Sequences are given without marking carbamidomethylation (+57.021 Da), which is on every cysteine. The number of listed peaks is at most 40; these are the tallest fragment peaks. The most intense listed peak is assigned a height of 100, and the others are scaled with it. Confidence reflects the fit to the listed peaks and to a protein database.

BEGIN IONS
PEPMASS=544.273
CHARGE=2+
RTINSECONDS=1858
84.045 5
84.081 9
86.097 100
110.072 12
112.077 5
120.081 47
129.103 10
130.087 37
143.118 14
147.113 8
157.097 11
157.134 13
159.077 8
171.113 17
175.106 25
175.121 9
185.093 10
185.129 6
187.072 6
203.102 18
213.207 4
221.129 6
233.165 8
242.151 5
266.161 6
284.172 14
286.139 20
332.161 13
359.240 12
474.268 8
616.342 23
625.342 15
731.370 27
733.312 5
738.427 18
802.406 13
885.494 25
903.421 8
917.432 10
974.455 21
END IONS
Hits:
* LGDADAADLAR: very high, 99%
PTMs: none | Molecular formula: C44H74N14O18 | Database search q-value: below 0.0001 | Stretches of unproven order: L9-A10
Explained peaks:
* 86.097 = L/I immonium
* 143.118 = a2
* 157.134 = internal-LA-CO
* 159.077 = internal-DA-CO
* 171.113 = b2
* 175.121 = y1
* 185.129 = internal-LA
* 187.072 = internal-DA
* 286.139 = b3
* 359.240 = y3
* 474.268 = y4
* 616.342 = y6
* 731.370 = y7
* 802.406 = y8
* 917.432 = y9
* 974.455 = y10

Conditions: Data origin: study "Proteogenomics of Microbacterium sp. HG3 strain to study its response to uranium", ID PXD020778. Species of origin: Microbacterium sp. Sample details: strain: HG3. The peptides result from digestion with trypsin. MS/MS acquired on Q Exactive HF.